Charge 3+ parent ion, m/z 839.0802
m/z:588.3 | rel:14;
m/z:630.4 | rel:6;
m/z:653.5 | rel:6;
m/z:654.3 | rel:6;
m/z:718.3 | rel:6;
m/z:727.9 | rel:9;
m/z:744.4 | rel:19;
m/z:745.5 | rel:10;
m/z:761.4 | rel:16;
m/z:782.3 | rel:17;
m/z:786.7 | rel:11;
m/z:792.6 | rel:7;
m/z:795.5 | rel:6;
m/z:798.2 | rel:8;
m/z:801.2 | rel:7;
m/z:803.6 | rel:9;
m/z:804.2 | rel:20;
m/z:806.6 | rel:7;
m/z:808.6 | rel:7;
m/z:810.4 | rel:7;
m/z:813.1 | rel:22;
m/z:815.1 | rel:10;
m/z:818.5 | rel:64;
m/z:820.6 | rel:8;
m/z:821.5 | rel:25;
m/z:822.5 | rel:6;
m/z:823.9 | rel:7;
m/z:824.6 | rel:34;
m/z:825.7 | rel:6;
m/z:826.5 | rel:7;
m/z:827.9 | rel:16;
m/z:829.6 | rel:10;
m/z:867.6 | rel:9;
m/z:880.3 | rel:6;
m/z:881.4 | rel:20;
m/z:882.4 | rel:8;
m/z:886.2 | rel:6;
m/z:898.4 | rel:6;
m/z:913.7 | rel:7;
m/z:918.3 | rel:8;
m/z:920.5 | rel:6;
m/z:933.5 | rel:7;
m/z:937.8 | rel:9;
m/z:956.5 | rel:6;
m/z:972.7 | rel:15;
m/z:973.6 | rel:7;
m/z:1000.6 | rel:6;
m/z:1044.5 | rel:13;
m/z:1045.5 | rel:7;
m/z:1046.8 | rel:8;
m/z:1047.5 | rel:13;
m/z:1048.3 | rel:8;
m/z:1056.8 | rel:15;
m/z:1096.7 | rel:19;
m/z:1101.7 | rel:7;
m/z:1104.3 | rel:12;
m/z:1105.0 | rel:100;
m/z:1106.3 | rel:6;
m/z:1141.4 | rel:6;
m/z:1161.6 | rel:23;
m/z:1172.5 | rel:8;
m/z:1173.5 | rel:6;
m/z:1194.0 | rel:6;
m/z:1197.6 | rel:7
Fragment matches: 588.3 -> y5, 744.4 -> y7, 972.7 -> y9, 867.6 -> y15 2+, 1105.0 -> y19 2+, 654.3 -> b5, 782.3 -> b6, 881.4 -> b7, 1044.5 -> b8, 1172.5 -> b9, 1056.8 -> b18 2+, 827.9 -> b13-H2O 2+, 1047.5 -> y18 2+ or b18-H2O 2+, 745.5 -> y7 13C, 882.4 -> b7 13C, 973.6 -> y9 13C, 1045.5 -> b8 13C, 1173.5 -> b9 13C
First choice: [+57.0215]-HIDC[+57.0215]AQVYQNEKEVGVALQEK [35%]; else H[+57.0215]IDC[+57.0215]AQVYQNEKEVGVALQEK [30%]; else HID[+57.0215]C[+57.0215]AQVYQNEKEVGVALQEK [5%]
Observed mass: 2514.219 Da

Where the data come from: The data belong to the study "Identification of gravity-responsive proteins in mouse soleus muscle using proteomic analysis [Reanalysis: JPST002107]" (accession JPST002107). Sample species: Mus musculus. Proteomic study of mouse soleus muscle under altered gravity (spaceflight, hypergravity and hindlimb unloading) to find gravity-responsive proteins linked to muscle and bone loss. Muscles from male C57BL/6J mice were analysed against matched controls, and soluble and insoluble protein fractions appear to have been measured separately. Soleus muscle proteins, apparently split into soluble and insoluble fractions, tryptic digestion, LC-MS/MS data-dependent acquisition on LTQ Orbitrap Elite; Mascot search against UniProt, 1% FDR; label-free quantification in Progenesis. Sample details: strain: C57BL/6J; material: soleus muscle; treatment: hypergravity. Protein cleavage by trypsin. Instrument: LTQ Orbitrap Elite. The fragment scans are low resolution (about ±0.5 m/z).